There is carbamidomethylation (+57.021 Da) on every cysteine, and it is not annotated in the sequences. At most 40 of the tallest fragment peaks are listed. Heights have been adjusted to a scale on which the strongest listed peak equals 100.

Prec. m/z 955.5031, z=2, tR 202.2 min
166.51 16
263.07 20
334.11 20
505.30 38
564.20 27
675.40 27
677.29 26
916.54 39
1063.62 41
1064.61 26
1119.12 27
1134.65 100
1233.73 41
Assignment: TEM[+15.9949]DALVAFLQGLGTSIK
Conf.: fairly high, 90%
Modifications: oxidation on M3 | Elemental formula: C84H140N20O28S | Monoisotopic mass: 1908.9867 Da | Mass error: +2.6 ppm | Explained intensity: 80% | Bond coverage: 7 of 17 | Precursor neutral mass: 1908.992 Da
Annotation: 505.30 is y5; 675.40 is y7; 916.54 is y9; 1063.62 is y10; 1134.65 is y11; 1233.73 is y12; 564.20 is b5; 677.29 is b6; 334.11 is M[+15.9949]DA internal

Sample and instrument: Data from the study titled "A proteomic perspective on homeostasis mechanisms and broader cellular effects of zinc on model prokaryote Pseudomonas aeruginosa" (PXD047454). The biological material was derived from Pseudomonas aeruginosa PAO1. Cell pellets lysed in HEPES/SDS, benzonase, DTT/iodoacetamide, magnetic bead (SP3-like) clean-up, trypsin digestion; C18 nanoLC 240-min gradient on Q Exactive, DDA top10 and DIA 24 m/z windows. Sample conditions: material: cells; medium: M9 minimal medium; time: 16 h (mid-log phase). Protein cleavage by trypsin. For these measurements the instrument was Q Exactive.